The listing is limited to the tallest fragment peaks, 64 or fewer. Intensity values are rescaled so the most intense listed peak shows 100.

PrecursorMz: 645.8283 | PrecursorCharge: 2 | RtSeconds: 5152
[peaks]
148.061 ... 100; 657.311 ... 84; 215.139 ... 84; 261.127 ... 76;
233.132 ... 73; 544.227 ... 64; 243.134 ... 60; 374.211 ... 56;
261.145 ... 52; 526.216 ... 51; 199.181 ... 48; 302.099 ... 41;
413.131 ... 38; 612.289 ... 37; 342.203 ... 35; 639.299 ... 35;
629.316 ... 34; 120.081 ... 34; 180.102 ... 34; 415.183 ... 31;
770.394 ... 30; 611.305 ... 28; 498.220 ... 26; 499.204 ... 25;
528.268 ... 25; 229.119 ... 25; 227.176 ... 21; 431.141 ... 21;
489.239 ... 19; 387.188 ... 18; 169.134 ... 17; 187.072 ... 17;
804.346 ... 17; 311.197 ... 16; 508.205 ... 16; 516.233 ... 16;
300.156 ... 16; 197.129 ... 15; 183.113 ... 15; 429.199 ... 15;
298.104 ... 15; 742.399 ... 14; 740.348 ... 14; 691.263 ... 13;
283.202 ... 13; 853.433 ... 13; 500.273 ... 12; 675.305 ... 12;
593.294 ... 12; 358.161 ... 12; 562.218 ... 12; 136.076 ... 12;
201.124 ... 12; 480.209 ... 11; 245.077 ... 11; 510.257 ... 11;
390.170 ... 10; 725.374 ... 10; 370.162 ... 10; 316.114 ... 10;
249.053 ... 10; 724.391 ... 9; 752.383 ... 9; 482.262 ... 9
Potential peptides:
#1 LEGEDLIM(ox)IIE, near certain
Modified residues: oxidation on M8
Chemical formula: C56H95N11O21S
Monoisotopic mass: 1289.6425 Da
Share of listed intensity explained: 53%
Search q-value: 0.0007
Protein: Pyruvate carboxylase (Pcb, Q0E9E2)
Protein positions: 1187-1197
Interpreted peaks: 148.061 y1; 261.145 y2; 243.134 b2; 300.156 b3; 429.199 b4; 544.227 b5; 657.311 b6; 770.394 b7; 526.216 b5-H2O; 639.299 b6-H2O; 752.383 b7-H2O; 853.433 b8-CH4SO; 215.139 a2; 516.233 a5; 629.316 a6; 742.399 a7; 298.104 EGE-H2O internal; 302.099 GED internal; 316.114 EGE internal; 342.203 DLI internal; 358.161 EDL internal; 374.211 LIM(ox) internal; 415.183 GEDL internal; 431.141 EGED internal; 489.239 DLIM(ox) internal

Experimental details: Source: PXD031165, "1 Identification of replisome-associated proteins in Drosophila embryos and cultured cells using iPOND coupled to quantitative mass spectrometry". The origin of the sample is Drosophila melanogaster. Experimental condition: extract: iPOND streptavidin pull-down of EdU-labelled nascent chromatin; multiplexed conditions: EdU pulse and thymidine chase replicates. The protease here was trypsin. Fragmented by HCD.